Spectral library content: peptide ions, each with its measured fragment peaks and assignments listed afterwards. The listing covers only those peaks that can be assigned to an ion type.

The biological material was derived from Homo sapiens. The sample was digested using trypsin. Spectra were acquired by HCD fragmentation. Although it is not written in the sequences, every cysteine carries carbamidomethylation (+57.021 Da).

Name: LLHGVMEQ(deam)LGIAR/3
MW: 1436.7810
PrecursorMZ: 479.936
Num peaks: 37
110.072 44 imm(H)
143.119 40 internal LG-CO
158.094 13 y1-NH3
171.114 17 internal LG
175.120 105 y1
195.089 19 internal HG
229.130 71 y2-NH3
233.099 11 internal ME-CO
241.083 43 internal EQ(deam)-H2O
246.157 154 y2
251.152 10 internal LH
259.094 11 internal EQ(deam)
261.092 10 internal ME
265.177 39 y5²⁺
294.158 41 internal HGV
359.241 109 y3
364.236 45 b3
390.711 17 b7²⁺
399.237 18 y4-NH3
407.240 13 internal LHGV
416.263 999 y4
421.256 55 b4
425.196 15 internal HGVM
455.232 17 b8²⁺
492.333 46 a5
520.325 147 b5
529.348 329 y5
623.375 10 a6
651.368 133 b6
658.394 101 y6
752.412 31 a7
769.423 14 y7-H2O
780.411 139 b7
787.439 33 y7
881.460 35 a8
891.436 17 b8-H2O
909.453 233 b8
Confidence in the match: 0.99

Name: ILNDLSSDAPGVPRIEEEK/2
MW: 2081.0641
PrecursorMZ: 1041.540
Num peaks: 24
129.103 198 y1-H2O
130.086 86 y1-NH3
147.113 93 y1
199.182 282 a2
201.123 70 internal LS
227.176 287 b2
230.078 74 internal ND
276.158 86 y2
341.219 79 b3
343.161 323 internal LND
439.221 58 b4-NH3
456.246 551 b4
541.333 83 a5
569.328 67 b5
813.924 114 y15²⁺
858.422 273 b8
900.480 658 y7
928.460 284 y17²⁺
1008.503 78 b10-H2O
1033.031 286 precursor-NH3²⁺
1136.604 69 y10-NH3
1153.619 999 y10
1224.654 605 y11
1513.749 490 y14
Confidence in the match: 0.99

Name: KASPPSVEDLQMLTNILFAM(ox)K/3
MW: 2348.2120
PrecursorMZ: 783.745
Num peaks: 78
120.081 54 imm(F)
129.102 319 y1-H2O
130.086 76 y1-NH3
147.113 136 y1
157.097 56 internal SP-CO
185.092 85 internal SP
200.139 165 b2
201.123 92 internal VE-CO
215.139 60 internal LT
216.098 197 internal TN
217.137 109 internal ML-CO
219.080 65 internal AM(ox)
228.134 55 internal NI
229.118 82 internal VE
230.150 119 y2-CH4SO
242.149 134 internal LQ
245.076 89 internal ED
245.131 58 internal ML
282.145 67 internal SPP
284.160 53 internal PSV
287.171 387 b3
294.148 395 y2
301.187 212 y3-CH4SO
311.170 54 internal LTN-H2O
329.182 194 internal LTN
341.219 63 internal NIL
344.145 50 internal VED
357.176 74 internal DLQ
365.185 575 y3
366.147 56 internal FAM(ox)
381.213 75 internal PPSV
384.224 55 b4
442.266 105 internal LTNI
448.255 419 y4-CH4SO
456.226 198 b9²⁺
503.763 54 b10-H2O²⁺
510.258 123 internal PPSVE
512.253 997 y4
512.769 269 b10²⁺
550.297 71 b6-H2O
561.340 328 y5-CH4SO
567.793 104 b11-H2O²⁺
576.798 324 b11²⁺
625.335 579 y5
633.311 81 b12-H2O²⁺
642.316 327 b12²⁺
649.370 51 b7-H2O
654.345 64 y11-H2O²⁺
654.845 70 y11-H2O²⁺ M+1
667.378 290 b7
674.425 126 y6-CH4SO
698.860 146 b13²⁺
740.380 105 b14-H2O²⁺
749.385 153 b14²⁺
788.470 187 y7-CH4SO
796.421 200 b8
797.897 87 b15-NH3²⁺
806.406 68 b15²⁺
852.464 414 y7
862.946 190 b16²⁺
863.449 237 b16²⁺ M+1
889.513 408 y8-CH4SO
911.446 999 b9
936.484 70 y8-NH3
953.511 772 y8
1002.599 190 y9-CH4SO
1006.521 65 b10-H2O
1024.528 413 b10
1048.579 53 y9-H2O
1049.577 73 y9-NH3
1066.595 383 y9
1133.638 175 y10-CH4SO
1152.589 650 b11
1180.610 52 y10-NH3
1197.634 259 y10
1283.629 275 b12
1325.688 66 y11
1396.715 69 b13
Confidence in the match: 0.99